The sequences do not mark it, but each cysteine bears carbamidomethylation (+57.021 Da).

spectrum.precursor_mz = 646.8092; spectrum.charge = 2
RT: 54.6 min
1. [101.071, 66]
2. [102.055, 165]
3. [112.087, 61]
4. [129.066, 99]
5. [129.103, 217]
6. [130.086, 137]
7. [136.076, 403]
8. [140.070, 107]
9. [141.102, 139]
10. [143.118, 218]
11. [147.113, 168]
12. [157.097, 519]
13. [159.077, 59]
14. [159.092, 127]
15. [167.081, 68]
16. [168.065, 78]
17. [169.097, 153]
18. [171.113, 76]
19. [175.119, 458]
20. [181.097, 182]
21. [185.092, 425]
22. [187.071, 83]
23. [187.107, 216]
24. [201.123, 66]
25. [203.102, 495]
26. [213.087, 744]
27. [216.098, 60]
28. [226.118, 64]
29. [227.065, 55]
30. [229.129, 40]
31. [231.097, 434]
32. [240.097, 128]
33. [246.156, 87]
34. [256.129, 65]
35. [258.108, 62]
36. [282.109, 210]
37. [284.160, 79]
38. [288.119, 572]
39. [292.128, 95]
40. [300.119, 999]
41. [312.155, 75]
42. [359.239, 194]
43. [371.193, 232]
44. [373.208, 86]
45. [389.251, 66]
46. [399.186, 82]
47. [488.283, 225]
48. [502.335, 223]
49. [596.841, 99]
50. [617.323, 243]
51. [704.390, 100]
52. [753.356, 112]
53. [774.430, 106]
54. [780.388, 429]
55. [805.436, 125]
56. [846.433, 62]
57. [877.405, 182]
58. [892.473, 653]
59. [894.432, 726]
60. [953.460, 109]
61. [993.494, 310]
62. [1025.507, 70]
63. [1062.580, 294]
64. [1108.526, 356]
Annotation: 175.119 y1 +R, 246.156 y2 +A, 359.239 y3 +L, 488.283 y4 +E, 617.323 y5 +E, 780.388 y6 +Y, 894.432 y7 +N, 993.494 y8 +V, 1108.526 y9 +D, 185.092 b2 +SP, 300.119 b3 +D, 399.186 b4 +V, 229.129 y2-NH3, 877.405 y7-NH3, 167.081 b2-H2O, 282.109 b3-H2O, 157.097 a2, 371.193 a4, 213.087 PD internal, 312.155 PDV internal, 102.055 imm. E, 112.087 imm. R-NH3, 136.076 imm. Y
Proposed peptide: SPDVNYEELAR (confident)
Modifications: none
Monoisotopic mass: 1291.6044 Da
Precursor error: -0.5 ppm
From protein: 26S proteasome regulatory subunit 6A (PSMC3, P17980)
Location: 376-386
Taxon: Homo sapiens
Neutral mass: 1291.604 Da

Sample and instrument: Sample species: Homo sapiens. Recorded for this sample: material: primary macrophages; treatment: influenza A virus infection (H3N2 Udorn); time: 6 h; extract: phosphopeptide enrichment (iron affinity); method: Q Exactive positive DDA top10 HCD, 110 min gradient. Fragment ions were generated by HCD.